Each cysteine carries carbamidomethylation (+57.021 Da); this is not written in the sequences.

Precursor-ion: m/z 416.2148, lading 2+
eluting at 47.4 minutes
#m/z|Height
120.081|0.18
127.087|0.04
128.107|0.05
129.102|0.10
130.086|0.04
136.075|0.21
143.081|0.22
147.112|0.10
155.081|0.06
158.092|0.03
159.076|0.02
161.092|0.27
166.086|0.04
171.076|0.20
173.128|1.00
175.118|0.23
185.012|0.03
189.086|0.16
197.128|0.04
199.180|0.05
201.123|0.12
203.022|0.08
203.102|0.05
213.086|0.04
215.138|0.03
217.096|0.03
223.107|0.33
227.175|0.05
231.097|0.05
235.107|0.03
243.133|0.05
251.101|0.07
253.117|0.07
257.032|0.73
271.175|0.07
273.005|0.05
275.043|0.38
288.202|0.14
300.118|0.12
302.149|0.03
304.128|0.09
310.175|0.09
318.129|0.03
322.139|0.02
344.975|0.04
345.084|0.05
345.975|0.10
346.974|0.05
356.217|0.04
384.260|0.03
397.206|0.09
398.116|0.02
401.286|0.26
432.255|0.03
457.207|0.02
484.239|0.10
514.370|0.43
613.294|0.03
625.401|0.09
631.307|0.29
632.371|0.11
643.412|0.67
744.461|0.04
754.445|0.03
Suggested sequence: SIFSSYK (80%)
Measured neutral mass: 830.415 Da
Fragment matches: y1 at 147.112, y2 at 310.175, y3 at 397.206, y4 at 484.239, y5 at 631.307, b2 at 201.123, y1-H2O at 129.102, y1-NH3 at 130.086, y5-H2O at 613.294, a2 at 173.128, internal-FSS-H2O at 304.128, internal-FSS at 322.139, imm F at 120.081, imm Y at 136.075

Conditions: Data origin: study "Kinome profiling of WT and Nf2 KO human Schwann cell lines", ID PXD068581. Sample species: Homo sapiens. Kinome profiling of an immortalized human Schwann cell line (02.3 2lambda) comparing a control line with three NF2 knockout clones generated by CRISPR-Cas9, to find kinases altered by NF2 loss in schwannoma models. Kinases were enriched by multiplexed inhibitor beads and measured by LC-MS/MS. Conditions of this sample: strain: hTERT ipn02.3 2lambda Schwann cell line; material: cultured Schwann cells; genotype: NF2 knockout; clone: NF2 knockout clone 3; medium: DMEM with 10% fetal bovine serum; extract: multiplexed kinase inhibitor bead (MIB) enrichment. Digest: trypsin. The spectra come from Q Exactive HF, and fragmentation was by HCD.